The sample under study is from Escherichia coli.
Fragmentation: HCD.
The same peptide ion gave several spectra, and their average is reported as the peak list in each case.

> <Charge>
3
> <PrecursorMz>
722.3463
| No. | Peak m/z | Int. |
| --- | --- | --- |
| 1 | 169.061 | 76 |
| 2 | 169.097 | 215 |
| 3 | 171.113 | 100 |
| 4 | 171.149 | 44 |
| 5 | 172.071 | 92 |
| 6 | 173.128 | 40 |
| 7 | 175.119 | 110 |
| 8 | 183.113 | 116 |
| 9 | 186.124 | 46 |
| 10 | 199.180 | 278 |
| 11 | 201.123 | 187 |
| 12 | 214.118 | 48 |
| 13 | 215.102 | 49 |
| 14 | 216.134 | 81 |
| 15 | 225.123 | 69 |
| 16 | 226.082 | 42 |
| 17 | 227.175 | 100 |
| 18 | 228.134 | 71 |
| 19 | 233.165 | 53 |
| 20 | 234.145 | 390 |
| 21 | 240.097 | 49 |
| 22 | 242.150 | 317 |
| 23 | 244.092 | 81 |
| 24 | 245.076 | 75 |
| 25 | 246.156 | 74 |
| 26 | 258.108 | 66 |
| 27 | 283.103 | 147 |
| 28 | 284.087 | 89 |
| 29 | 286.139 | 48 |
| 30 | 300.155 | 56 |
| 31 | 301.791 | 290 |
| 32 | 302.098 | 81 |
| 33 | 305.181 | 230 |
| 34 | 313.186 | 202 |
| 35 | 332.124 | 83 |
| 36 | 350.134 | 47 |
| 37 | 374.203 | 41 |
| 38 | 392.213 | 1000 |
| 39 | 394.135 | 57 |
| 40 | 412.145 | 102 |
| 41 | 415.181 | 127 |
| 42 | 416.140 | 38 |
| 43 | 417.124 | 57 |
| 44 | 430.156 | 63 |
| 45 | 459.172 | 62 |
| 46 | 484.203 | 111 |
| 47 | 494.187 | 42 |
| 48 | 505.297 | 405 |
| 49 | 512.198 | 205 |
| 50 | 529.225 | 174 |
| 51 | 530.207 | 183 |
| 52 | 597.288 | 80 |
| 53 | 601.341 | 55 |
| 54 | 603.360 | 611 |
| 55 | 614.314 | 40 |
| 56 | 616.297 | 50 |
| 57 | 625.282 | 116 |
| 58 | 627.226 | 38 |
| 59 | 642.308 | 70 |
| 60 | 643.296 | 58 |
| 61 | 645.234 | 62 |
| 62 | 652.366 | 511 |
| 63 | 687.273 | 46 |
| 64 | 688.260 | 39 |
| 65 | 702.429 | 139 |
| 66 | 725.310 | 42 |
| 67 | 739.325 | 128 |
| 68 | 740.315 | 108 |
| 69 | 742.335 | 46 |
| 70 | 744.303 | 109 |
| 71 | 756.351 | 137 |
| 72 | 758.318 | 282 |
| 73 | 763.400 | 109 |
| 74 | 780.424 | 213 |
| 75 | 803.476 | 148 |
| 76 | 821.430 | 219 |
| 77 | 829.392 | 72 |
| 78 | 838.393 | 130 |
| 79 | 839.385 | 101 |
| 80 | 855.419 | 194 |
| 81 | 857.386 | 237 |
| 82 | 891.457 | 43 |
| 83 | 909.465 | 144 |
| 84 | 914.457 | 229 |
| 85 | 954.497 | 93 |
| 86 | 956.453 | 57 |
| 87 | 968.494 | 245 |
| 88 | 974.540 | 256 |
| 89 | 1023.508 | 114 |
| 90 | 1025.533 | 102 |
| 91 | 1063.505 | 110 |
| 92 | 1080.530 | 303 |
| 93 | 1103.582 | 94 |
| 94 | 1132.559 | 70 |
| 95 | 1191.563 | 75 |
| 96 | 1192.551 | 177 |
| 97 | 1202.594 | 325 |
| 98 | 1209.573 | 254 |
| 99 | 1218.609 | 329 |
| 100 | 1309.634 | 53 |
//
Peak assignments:
y2 +SK: 234.145
y3 +A: 305.181
y4 +S: 392.213
y5 +I: 505.297
y6 +F: 652.366
y7 +Q: 780.424
y8 +E: 909.465
y9 +N: 1023.508
y10 +G: 1080.530
y11 +E: 1209.573
b2 +LG: 171.113
b3 +E: 300.155
b4 +D: 415.181
b5 +N(deam): 530.207
b6 +I: 643.296
b7 +N(deam): 758.318
b8 +V: 857.386
b9 +V: 956.453
y2-H2O: 216.134
y4-H2O: 374.203
y7-NH3: 763.400
y8-H2O: 891.457
y10-NH3: 1063.505
y11-H2O: 1191.563
y11-NH3: 1192.551
b5-H2O: 512.198
b6-H2O: 625.282
b7-H2O: 740.315
a8: 829.392
int. GN: 172.071
int. IS-CO: 173.128
int. IS-H2O: 183.113
int. IS: 201.123
int. N(deam)V: 215.102
int. NE-H2O: 226.082
int. EQ-H2O: 240.097
int. NE: 244.092
int. ED: 245.076
int. EQ: 258.108
int. GED-H2O: 284.087
int. VEG: 286.139
int. GED: 302.098
int. GEDN(deam): 417.124
int. EGNE: 430.156
int. DN(deam)IN(deam): 459.172
Likeliest peptide: LGEDN(deam)IN(deam)VVEGNEQFISASK (99%)
Theoretical neutral mass: 2164.0172 Da; Intensity explained: 50%